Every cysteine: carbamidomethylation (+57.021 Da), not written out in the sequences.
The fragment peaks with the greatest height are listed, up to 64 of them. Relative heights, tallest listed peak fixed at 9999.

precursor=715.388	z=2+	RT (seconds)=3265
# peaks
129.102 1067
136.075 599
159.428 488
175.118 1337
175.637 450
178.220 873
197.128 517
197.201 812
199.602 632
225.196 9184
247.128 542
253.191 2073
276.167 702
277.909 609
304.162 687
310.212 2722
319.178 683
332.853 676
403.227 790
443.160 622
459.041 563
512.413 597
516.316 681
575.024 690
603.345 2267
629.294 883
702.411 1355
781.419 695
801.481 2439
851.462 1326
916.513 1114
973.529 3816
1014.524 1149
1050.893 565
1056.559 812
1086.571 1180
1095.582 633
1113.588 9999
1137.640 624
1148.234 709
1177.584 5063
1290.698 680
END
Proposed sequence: (+26.02)-ILGM(+15.99)GDVVSLVER
Match probability: 80%
Other candidates: anything else (20%)
Observed mass: 1428.761 Da
Peak annotations: 175.118: y1, 225.196: a2, 253.191: b2, 304.162: y2, 310.212: b3, 403.227: y3, 516.316: y4, 603.345: y5, 629.294: b6, 702.411: y6, 801.481: y7, 916.513: y8, 973.529: y9, 1056.559: y10-CH4SO, 1113.588: y11-CH4SO, 1177.584: y11

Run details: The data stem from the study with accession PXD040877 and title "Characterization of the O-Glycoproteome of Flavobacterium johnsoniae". Sample origin: Flavobacterium johnsoniae UW101. The sample: strain: UW101; extract: SDS-PAGE gel bands, trypsin digest. Enzyme: trypsin. Instrument = Orbitrap Fusion Lumos.